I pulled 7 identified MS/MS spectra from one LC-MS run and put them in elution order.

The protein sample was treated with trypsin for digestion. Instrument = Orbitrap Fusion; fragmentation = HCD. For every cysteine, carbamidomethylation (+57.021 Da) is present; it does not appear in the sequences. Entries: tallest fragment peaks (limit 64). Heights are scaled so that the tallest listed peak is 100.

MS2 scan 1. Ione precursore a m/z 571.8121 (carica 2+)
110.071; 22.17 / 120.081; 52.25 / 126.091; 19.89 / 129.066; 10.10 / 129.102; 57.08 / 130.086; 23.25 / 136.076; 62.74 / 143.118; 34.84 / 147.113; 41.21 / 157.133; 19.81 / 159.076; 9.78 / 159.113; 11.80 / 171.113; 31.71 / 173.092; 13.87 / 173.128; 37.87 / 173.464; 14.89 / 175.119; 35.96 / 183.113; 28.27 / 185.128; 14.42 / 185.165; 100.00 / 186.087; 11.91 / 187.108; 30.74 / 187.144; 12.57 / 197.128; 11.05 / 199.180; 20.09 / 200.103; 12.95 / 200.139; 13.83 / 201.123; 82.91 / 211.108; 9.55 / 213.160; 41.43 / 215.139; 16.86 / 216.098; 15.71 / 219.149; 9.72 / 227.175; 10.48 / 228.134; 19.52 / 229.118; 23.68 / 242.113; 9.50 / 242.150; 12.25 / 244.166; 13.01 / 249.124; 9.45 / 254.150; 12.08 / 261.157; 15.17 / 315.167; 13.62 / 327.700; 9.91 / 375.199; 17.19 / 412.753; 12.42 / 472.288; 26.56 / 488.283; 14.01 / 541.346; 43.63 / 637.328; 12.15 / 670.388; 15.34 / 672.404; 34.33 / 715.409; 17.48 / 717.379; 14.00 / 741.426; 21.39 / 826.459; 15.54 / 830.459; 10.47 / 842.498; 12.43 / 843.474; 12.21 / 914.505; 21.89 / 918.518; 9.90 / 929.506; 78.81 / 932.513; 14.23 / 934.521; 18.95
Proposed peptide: EVAQNLLNNK
Confidence in the match: 0.99
Mods: none; Error: +0.4 ppm; Measured neutral mass: 1141.610 Da
Labelled peaks:
110.071; 22.17 ? / 120.081; 52.25 ? / 126.091; 19.89 ? / 129.066; 10.10 ? / 129.102; 57.08 y1-H2O / 130.086; 23.25 y1-NH3 / 136.076; 62.74 ? / 143.118; 34.84 ? / 147.113; 41.21 y1 / 157.133; 19.81 ? / 159.076; 9.78 ? / 159.113; 11.80 ? / 171.113; 31.71 ? / 173.092; 13.87 ? / 173.128; 37.87 ? / 173.464; 14.89 ? / 175.119; 35.96 ? / 183.113; 28.27 ? / 185.128; 14.42 ? / 185.165; 100.00 ? / 186.087; 11.91 ? / 187.108; 30.74 ? / 187.144; 12.57 ? / 197.128; 11.05 ? / 199.180; 20.09 ? / 200.103; 12.95 ? / 200.139; 13.83 ? / 201.123; 82.91 a2 / 211.108; 9.55 b2-H2O / 213.160; 41.43 ? / 215.139; 16.86 ? / 216.098; 15.71 ? / 219.149; 9.72 ? / 227.175; 10.48 ? / 228.134; 19.52 ? / 229.118; 23.68 b2 / 242.113; 9.50 ? / 242.150; 12.25 ? / 244.166; 13.01 ? / 249.124; 9.45 ? / 254.150; 12.08 ? / 261.157; 15.17 y2 / 315.167; 13.62 ? / 327.700; 9.91 ? / 375.199; 17.19 y3 / 412.753; 12.42 ? / 472.288; 26.56 ? / 488.283; 14.01 y4 / 541.346; 43.63 ? / 637.328; 12.15 b6-H2O / 670.388; 15.34 ? / 672.404; 34.33 ? / 715.409; 17.48 y6 / 717.379; 14.00 ? / 741.426; 21.39 ? / 826.459; 15.54 ? / 830.459; 10.47 ? / 842.498; 12.43 ? / 843.474; 12.21 y7 / 914.505; 21.89 y8 / 918.518; 9.90 ? / 929.506; 78.81 ? / 932.513; 14.23 ? / 934.521; 18.95 ?

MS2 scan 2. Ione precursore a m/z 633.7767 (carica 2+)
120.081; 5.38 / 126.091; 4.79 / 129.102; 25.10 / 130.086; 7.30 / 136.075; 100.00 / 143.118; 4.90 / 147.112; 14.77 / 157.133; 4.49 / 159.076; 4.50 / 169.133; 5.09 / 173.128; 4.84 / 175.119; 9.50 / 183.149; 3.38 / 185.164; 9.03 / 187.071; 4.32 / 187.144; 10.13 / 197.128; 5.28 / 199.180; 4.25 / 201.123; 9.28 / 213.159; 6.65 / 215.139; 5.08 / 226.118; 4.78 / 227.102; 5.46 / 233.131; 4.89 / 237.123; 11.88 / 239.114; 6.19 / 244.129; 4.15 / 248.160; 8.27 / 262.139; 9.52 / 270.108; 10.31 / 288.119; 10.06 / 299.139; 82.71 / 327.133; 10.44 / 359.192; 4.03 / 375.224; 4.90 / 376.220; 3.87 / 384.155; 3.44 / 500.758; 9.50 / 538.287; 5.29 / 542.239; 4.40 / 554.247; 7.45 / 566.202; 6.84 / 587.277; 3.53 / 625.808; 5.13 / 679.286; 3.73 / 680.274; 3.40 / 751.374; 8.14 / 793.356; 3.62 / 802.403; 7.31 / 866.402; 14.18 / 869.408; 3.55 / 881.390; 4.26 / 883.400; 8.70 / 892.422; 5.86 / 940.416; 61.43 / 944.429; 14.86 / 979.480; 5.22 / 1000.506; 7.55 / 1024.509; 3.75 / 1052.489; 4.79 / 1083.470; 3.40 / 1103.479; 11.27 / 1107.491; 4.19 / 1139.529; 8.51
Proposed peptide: YYGGCQYIDK
Confidence in the match: 0.99
Mods: only the fixed ones; Error: +0.1 ppm; Measured neutral mass: 1265.539 Da
Labelled peaks:
120.081; 5.38 ? / 126.091; 4.79 ? / 129.102; 25.10 y1-H2O / 130.086; 7.30 y1-NH3 / 136.075; 100.00 Imm-Y / 143.118; 4.90 ? / 147.112; 14.77 y1 / 157.133; 4.49 ? / 159.076; 4.50 ? / 169.133; 5.09 ? / 173.128; 4.84 ? / 175.119; 9.50 ? / 183.149; 3.38 ? / 185.164; 9.03 ? / 187.071; 4.32 ? / 187.144; 10.13 ? / 197.128; 5.28 ? / 199.180; 4.25 ? / 201.123; 9.28 ? / 213.159; 6.65 ? / 215.139; 5.08 ? / 226.118; 4.78 ? / 227.102; 5.46 ? / 233.131; 4.89 ? / 237.123; 11.88 ? / 239.114; 6.19 ? / 244.129; 4.15 y2-H2O / 248.160; 8.27 ? / 262.139; 9.52 y2 / 270.108; 10.31 ? / 288.119; 10.06 ? / 299.139; 82.71 a2 / 327.133; 10.44 b2 / 359.192; 4.03 ? / 375.224; 4.90 y3 / 376.220; 3.87 ? / 384.155; 3.44 b3 / 500.758; 9.50 ? / 538.287; 5.29 y4 / 542.239; 4.40 ? / 554.247; 7.45 ? / 566.202; 6.84 ? / 587.277; 3.53 ? / 625.808; 5.13 ? / 679.286; 3.73 ? / 680.274; 3.40 ? / 751.374; 8.14 ? / 793.356; 3.62 ? / 802.403; 7.31 ? / 866.402; 14.18 ? / 869.408; 3.55 ? / 881.390; 4.26 ? / 883.400; 8.70 y7 / 892.422; 5.86 ? / 940.416; 61.43 y8 / 944.429; 14.86 ? / 979.480; 5.22 ? / 1000.506; 7.55 ? / 1024.509; 3.75 ? / 1052.489; 4.79 ? / 1083.470; 3.40 ? / 1103.479; 11.27 y9 / 1107.491; 4.19 ? / 1139.529; 8.51 ?

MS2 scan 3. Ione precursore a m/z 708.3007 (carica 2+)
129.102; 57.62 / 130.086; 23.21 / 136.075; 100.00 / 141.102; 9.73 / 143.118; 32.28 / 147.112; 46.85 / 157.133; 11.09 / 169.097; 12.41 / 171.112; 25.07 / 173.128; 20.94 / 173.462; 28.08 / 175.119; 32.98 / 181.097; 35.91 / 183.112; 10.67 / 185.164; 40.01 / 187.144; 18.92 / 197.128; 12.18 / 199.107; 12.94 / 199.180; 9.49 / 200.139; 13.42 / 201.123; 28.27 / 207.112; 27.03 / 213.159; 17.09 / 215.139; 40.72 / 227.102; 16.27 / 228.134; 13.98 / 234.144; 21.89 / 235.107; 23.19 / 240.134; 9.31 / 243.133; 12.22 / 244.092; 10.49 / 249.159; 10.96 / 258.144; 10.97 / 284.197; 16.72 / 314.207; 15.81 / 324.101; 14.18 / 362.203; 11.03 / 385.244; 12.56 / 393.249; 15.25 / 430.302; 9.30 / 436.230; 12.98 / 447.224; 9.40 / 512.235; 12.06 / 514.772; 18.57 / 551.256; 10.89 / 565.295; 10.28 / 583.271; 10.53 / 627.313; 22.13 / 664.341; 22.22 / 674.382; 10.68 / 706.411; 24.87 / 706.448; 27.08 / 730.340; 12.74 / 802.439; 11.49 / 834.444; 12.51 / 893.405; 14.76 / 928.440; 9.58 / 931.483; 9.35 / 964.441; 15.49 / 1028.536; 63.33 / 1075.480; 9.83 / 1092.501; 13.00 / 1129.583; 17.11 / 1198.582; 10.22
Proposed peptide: YCQAYFAYDSK
Confidence in the match: 0.99
Mods: only the fixed ones; Error: +0.3 ppm; Measured neutral mass: 1414.587 Da
Labelled peaks:
129.102; 57.62 y1-H2O / 130.086; 23.21 y1-NH3 / 136.075; 100.00 Imm-Y / 141.102; 9.73 ? / 143.118; 32.28 ? / 147.112; 46.85 y1 / 157.133; 11.09 ? / 169.097; 12.41 ? / 171.112; 25.07 ? / 173.128; 20.94 ? / 173.462; 28.08 ? / 175.119; 32.98 ? / 181.097; 35.91 ? / 183.112; 10.67 ? / 185.164; 40.01 ? / 187.144; 18.92 ? / 197.128; 12.18 ? / 199.107; 12.94 ? / 199.180; 9.49 ? / 200.139; 13.42 ? / 201.123; 28.27 ? / 207.112; 27.03 ? / 213.159; 17.09 ? / 215.139; 40.72 ? / 227.102; 16.27 ? / 228.134; 13.98 ? / 234.144; 21.89 y2 / 235.107; 23.19 ? / 240.134; 9.31 ? / 243.133; 12.22 ? / 244.092; 10.49 ? / 249.159; 10.96 ? / 258.144; 10.97 ? / 284.197; 16.72 ? / 314.207; 15.81 ? / 324.101; 14.18 b2 / 362.203; 11.03 ? / 385.244; 12.56 ? / 393.249; 15.25 ? / 430.302; 9.30 ? / 436.230; 12.98 ? / 447.224; 9.40 ? / 512.235; 12.06 y4 / 514.772; 18.57 ? / 551.256; 10.89 ? / 565.295; 10.28 ? / 583.271; 10.53 y5 / 627.313; 22.13 ? / 664.341; 22.22 ? / 674.382; 10.68 ? / 706.411; 24.87 ? / 706.448; 27.08 ? / 730.340; 12.74 y6 / 802.439; 11.49 ? / 834.444; 12.51 ? / 893.405; 14.76 y7 / 928.440; 9.58 ? / 931.483; 9.35 ? / 964.441; 15.49 y8 / 1028.536; 63.33 ? / 1075.480; 9.83 y9-NH3 / 1092.501; 13.00 y9 / 1129.583; 17.11 ? / 1198.582; 10.22 ?

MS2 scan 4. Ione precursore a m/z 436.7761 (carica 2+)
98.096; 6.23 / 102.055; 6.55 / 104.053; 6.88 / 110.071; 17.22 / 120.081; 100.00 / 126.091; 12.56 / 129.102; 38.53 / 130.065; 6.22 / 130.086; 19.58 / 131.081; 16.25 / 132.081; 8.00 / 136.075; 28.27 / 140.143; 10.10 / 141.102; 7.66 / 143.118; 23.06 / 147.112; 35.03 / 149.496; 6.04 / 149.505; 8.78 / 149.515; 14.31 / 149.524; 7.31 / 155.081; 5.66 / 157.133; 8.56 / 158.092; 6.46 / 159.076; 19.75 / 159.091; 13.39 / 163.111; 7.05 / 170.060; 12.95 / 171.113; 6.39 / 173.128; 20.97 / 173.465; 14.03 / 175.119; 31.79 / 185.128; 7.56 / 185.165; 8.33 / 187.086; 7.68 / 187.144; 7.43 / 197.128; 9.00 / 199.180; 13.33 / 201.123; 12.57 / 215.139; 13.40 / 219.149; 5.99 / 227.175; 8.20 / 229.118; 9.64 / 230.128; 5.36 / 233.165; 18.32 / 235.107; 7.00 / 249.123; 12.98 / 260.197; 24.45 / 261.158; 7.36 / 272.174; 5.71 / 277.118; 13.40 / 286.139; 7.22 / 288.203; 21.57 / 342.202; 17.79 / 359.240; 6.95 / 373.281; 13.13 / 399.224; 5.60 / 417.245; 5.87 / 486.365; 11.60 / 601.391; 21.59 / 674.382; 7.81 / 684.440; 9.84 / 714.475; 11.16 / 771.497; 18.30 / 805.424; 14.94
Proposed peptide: TGLDILLK
Confidence in the match: 0.99
Mods: none; Error: -0.3 ppm; Measured neutral mass: 871.538 Da
Labelled peaks:
98.096; 6.23 ? / 102.055; 6.55 ? / 104.053; 6.88 ? / 110.071; 17.22 ? / 120.081; 100.00 ? / 126.091; 12.56 ? / 129.102; 38.53 y1-H2O / 130.065; 6.22 ? / 130.086; 19.58 y1-NH3 / 131.081; 16.25 a2 / 132.081; 8.00 ? / 136.075; 28.27 ? / 140.143; 10.10 ? / 141.102; 7.66 ? / 143.118; 23.06 ? / 147.112; 35.03 y1 / 149.496; 6.04 ? / 149.505; 8.78 ? / 149.515; 14.31 ? / 149.524; 7.31 ? / 155.081; 5.66 ? / 157.133; 8.56 ? / 158.092; 6.46 ? / 159.076; 19.75 b2 / 159.091; 13.39 ? / 163.111; 7.05 ? / 170.060; 12.95 ? / 171.113; 6.39 ? / 173.128; 20.97 ? / 173.465; 14.03 ? / 175.119; 31.79 ? / 185.128; 7.56 ? / 185.165; 8.33 ? / 187.086; 7.68 ? / 187.144; 7.43 ? / 197.128; 9.00 ? / 199.180; 13.33 ? / 201.123; 12.57 ? / 215.139; 13.40 ? / 219.149; 5.99 ? / 227.175; 8.20 ? / 229.118; 9.64 ? / 230.128; 5.36 ? / 233.165; 18.32 ? / 235.107; 7.00 ? / 249.123; 12.98 ? / 260.197; 24.45 y2 / 261.158; 7.36 ? / 272.174; 5.71 ? / 277.118; 13.40 ? / 286.139; 7.22 int. GLD / 288.203; 21.57 ? / 342.202; 17.79 int. LDI / 359.240; 6.95 ? / 373.281; 13.13 y3 / 399.224; 5.60 int. GLDI / 417.245; 5.87 ? / 486.365; 11.60 y4 / 601.391; 21.59 y5 / 674.382; 7.81 ? / 684.440; 9.84 ? / 714.475; 11.16 y6 / 771.497; 18.30 y7 / 805.424; 14.94 ?

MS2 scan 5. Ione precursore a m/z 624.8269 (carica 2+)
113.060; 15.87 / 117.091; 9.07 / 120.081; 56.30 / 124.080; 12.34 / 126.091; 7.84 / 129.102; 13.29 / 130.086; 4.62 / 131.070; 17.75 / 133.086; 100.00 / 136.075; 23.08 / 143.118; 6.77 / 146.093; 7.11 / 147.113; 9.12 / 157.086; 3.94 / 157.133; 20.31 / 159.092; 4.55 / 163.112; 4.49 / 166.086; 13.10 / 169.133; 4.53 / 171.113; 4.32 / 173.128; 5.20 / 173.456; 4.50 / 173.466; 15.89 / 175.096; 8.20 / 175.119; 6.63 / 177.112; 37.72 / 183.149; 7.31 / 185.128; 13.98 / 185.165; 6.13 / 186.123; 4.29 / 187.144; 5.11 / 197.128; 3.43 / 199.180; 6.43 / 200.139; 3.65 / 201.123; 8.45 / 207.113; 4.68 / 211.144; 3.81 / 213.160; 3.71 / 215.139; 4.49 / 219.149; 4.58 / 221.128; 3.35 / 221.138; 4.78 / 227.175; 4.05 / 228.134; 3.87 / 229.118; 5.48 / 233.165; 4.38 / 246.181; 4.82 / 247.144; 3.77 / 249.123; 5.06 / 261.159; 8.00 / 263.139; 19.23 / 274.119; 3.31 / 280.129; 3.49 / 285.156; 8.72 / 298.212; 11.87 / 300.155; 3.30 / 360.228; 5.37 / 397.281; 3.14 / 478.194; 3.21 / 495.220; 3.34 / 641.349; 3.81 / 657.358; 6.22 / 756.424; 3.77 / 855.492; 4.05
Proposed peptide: ALIVEDLTGGNF
Confidence in the match: 0.99
Mods: none; Error: -0.4 ppm; Measured neutral mass: 1247.639 Da
Labelled peaks:
113.060; 15.87 ? / 117.091; 9.07 ? / 120.081; 56.30 Imm-F / 124.080; 12.34 ? / 126.091; 7.84 ? / 129.102; 13.29 ? / 130.086; 4.62 ? / 131.070; 17.75 ? / 133.086; 100.00 ? / 136.075; 23.08 ? / 143.118; 6.77 ? / 146.093; 7.11 ? / 147.113; 9.12 ? / 157.086; 3.94 ? / 157.133; 20.31 a2 / 159.092; 4.55 ? / 163.112; 4.49 ? / 166.086; 13.10 y1 / 169.133; 4.53 ? / 171.113; 4.32 ? / 173.128; 5.20 ? / 173.456; 4.50 ? / 173.466; 15.89 ? / 175.096; 8.20 ? / 175.119; 6.63 ? / 177.112; 37.72 ? / 183.149; 7.31 ? / 185.128; 13.98 b2 / 185.165; 6.13 ? / 186.123; 4.29 ? / 187.144; 5.11 ? / 197.128; 3.43 ? / 199.180; 6.43 ? / 200.139; 3.65 ? / 201.123; 8.45 ? / 207.113; 4.68 ? / 211.144; 3.81 ? / 213.160; 3.71 ? / 215.139; 4.49 ? / 219.149; 4.58 ? / 221.128; 3.35 ? / 221.138; 4.78 ? / 227.175; 4.05 ? / 228.134; 3.87 ? / 229.118; 5.48 ? / 233.165; 4.38 ? / 246.181; 4.82 ? / 247.144; 3.77 ? / 249.123; 5.06 ? / 261.159; 8.00 ? / 263.139; 19.23 ? / 274.119; 3.31 ? / 280.129; 3.49 y2 / 285.156; 8.72 ? / 298.212; 11.87 b3 / 300.155; 3.30 ? / 360.228; 5.37 ? / 397.281; 3.14 b4 / 478.194; 3.21 y5-NH3 / 495.220; 3.34 y5 / 641.349; 3.81 b6 / 657.358; 6.22 ? / 756.424; 3.77 ? / 855.492; 4.05 ?

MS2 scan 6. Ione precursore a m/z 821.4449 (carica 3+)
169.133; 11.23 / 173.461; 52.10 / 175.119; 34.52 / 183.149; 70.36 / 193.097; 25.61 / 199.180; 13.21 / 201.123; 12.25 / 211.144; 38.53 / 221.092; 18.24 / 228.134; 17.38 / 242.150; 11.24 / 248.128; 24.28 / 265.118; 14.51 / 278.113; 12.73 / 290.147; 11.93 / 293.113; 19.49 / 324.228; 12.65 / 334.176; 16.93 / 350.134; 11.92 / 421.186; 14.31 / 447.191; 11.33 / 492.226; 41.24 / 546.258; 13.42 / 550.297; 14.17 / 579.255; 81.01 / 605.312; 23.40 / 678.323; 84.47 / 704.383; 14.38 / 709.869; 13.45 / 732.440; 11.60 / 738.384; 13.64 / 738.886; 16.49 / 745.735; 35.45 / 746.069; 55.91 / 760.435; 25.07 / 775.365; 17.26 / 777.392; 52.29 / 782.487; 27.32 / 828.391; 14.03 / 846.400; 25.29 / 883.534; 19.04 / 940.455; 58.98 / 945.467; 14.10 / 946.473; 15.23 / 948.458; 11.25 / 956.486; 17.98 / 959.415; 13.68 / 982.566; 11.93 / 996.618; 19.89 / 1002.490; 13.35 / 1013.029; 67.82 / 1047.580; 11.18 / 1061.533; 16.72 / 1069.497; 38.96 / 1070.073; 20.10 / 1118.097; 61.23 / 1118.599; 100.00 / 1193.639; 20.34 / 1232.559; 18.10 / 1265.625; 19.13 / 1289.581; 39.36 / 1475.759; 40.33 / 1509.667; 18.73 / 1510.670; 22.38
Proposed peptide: AGVPILELGHPLGFDEIVLSEEK
Confidence in the match: 0.90
Mods: none; Error: +1.0 ppm; Measured neutral mass: 2461.313 Da
Labelled peaks:
169.133; 11.23 ? / 173.461; 52.10 ? / 175.119; 34.52 ? / 183.149; 70.36 ? / 193.097; 25.61 ? / 199.180; 13.21 ? / 201.123; 12.25 ? / 211.144; 38.53 ? / 221.092; 18.24 ? / 228.134; 17.38 b3 / 242.150; 11.24 ? / 248.128; 24.28 ? / 265.118; 14.51 ? / 278.113; 12.73 ? / 290.147; 11.93 ? / 293.113; 19.49 ? / 324.228; 12.65 ? / 334.176; 16.93 ? / 350.134; 11.92 ? / 421.186; 14.31 ? / 447.191; 11.33 ? / 492.226; 41.24 y4 / 546.258; 13.42 ? / 550.297; 14.17 ? / 579.255; 81.01 ? / 605.312; 23.40 y5 / 678.323; 84.47 ? / 704.383; 14.38 y6 / 709.869; 13.45 ? / 732.440; 11.60 ? / 738.384; 13.64 y13²⁺ / 738.886; 16.49 y13²⁺ iso1 / 745.735; 35.45 y20³⁺ / 746.069; 55.91 y20³⁺ iso1 / 760.435; 25.07 ? / 775.365; 17.26 ? / 777.392; 52.29 ? / 782.487; 27.32 ? / 828.391; 14.03 ? / 846.400; 25.29 ? / 883.534; 19.04 ? / 940.455; 58.98 ? / 945.467; 14.10 ? / 946.473; 15.23 ? / 948.458; 11.25 ? / 956.486; 17.98 y17²⁺ / 959.415; 13.68 ? / 982.566; 11.93 ? / 996.618; 19.89 ? / 1002.490; 13.35 ? / 1013.029; 67.82 y18²⁺ / 1047.580; 11.18 ? / 1061.533; 16.72 y9 / 1069.497; 38.96 ? / 1070.073; 20.10 ? / 1118.097; 61.23 y20²⁺ / 1118.599; 100.00 y20²⁺ iso1 / 1193.639; 20.34 ? / 1232.559; 18.10 ? / 1265.625; 19.13 y11 / 1289.581; 39.36 ? / 1475.759; 40.33 y13 / 1509.667; 18.73 ? / 1510.670; 22.38 ?

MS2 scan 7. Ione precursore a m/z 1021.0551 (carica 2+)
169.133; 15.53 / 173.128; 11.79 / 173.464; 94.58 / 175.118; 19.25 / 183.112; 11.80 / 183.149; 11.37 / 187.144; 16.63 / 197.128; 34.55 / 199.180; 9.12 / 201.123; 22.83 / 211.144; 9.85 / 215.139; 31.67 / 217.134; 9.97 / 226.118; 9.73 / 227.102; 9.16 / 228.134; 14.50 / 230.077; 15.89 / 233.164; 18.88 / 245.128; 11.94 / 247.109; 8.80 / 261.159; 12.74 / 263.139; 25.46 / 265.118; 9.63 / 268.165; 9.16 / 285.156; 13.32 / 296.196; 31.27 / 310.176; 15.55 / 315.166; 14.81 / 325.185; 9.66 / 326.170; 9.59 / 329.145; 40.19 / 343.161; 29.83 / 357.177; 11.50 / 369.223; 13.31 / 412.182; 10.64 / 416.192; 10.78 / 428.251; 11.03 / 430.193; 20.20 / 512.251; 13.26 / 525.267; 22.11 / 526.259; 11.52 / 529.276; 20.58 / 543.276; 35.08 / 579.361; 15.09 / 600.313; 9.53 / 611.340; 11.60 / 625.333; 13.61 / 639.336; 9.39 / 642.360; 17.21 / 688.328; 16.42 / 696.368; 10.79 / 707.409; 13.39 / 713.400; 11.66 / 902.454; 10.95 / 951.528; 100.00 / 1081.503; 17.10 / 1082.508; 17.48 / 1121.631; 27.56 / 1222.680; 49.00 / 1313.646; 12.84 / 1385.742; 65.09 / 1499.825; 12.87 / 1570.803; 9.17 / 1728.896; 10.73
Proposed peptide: LTVNDIYTVAPFGNLIYK
Confidence in the match: 0.99
Mods: none; Error: +1.2 ppm; Measured neutral mass: 2040.096 Da
Labelled peaks:
169.133; 15.53 ? / 173.128; 11.79 ? / 173.464; 94.58 ? / 175.118; 19.25 ? / 183.112; 11.80 ? / 183.149; 11.37 ? / 187.144; 16.63 a2 / 197.128; 34.55 b2-H2O / 199.180; 9.12 ? / 201.123; 22.83 ? / 211.144; 9.85 ? / 215.139; 31.67 b2 / 217.134; 9.97 ? / 226.118; 9.73 ? / 227.102; 9.16 ? / 228.134; 14.50 ? / 230.077; 15.89 ? / 233.164; 18.88 ? / 245.128; 11.94 ? / 247.109; 8.80 ? / 261.159; 12.74 ? / 263.139; 25.46 ? / 265.118; 9.63 ? / 268.165; 9.16 int. VAP / 285.156; 13.32 int. GNL / 296.196; 31.27 b3-H2O / 310.176; 15.55 y2 / 315.166; 14.81 int. TVN / 325.185; 9.66 ? / 326.170; 9.59 ? / 329.145; 40.19 int. VND / 343.161; 29.83 int. NDI / 357.177; 11.50 ? / 369.223; 13.31 ? / 412.182; 10.64 ? / 416.192; 10.78 int. PFGN / 428.251; 11.03 b4 / 430.193; 20.20 int. TVND / 512.251; 13.26 ? / 525.267; 22.11 b5-H2O / 526.259; 11.52 ? / 529.276; 20.58 int. PFGNL / 543.276; 35.08 b5 / 579.361; 15.09 ? / 600.313; 9.53 ? / 611.340; 11.60 ? / 625.333; 13.61 ? / 639.336; 9.39 b6-NH3 / 642.360; 17.21 int. PFGNLI / 688.328; 16.42 ? / 696.368; 10.79 ? / 707.409; 13.39 y6 / 713.400; 11.66 ? / 902.454; 10.95 b8-H2O / 951.528; 100.00 y8 / 1081.503; 17.10 ? / 1082.508; 17.48 ? / 1121.631; 27.56 y10 / 1222.680; 49.00 y11 / 1313.646; 12.84 ? / 1385.742; 65.09 y12 / 1499.825; 12.87 ? / 1570.803; 9.17 ? / 1728.896; 10.73 ?